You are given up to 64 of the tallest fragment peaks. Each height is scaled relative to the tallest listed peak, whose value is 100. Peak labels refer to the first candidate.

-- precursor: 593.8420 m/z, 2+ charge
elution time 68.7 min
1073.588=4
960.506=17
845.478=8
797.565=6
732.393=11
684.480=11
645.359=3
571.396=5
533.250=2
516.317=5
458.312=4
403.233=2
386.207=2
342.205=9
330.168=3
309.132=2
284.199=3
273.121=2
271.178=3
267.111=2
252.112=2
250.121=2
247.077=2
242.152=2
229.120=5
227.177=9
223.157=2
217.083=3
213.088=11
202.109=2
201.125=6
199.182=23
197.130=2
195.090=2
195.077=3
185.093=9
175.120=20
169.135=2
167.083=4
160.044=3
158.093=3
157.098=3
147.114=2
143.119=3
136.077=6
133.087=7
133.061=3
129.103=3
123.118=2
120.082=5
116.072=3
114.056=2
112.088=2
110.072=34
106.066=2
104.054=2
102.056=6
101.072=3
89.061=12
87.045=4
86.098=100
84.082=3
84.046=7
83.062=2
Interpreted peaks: {"y1 +R": 175.12, "y3 +LD": 403.23, "y4 +L": 516.32, "y5 +E": 645.36, "y6 +S": 732.39, "y7 +L": 845.48, "y8 +D": 960.51, "y9 +L": 1073.59, "b2 +IL": 227.18, "b3 +D": 342.21, "y1-NH3": 158.09, "y2-NH3": 273.12, "y3-NH3": 386.21, "a2": 199.18, "LS internal": 201.13, "SE internal": 217.08, "LD internal": 229.12, "LSE internal": 330.17, "imm. E-H2O": 84.05, "imm. L/I": 86.10, "imm. E": 102.06, "imm. R-NH3": 112.09}
Proposed peptide: ILDLSELLDR
ID confidence: very strong
Modifications: none
Theoretical neutral mass: 1185.6605 Da
Precursor mass error: +7.5 ppm
Cleavages seen: 8 of 9
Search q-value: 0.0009
Organism: Mycolicibacterium smegmatis
Precursor neutral mass: 1185.669 Da

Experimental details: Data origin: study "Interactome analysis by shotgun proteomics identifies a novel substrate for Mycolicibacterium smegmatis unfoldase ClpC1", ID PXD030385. The origin of the sample is Mycolicibacterium smegmatis MC2 155. Recorded for this sample: strain: MC2155; treatment: anti-FLAG co-immunoprecipitation. Protease for the digest: trypsin. Data acquired on Q Exactive.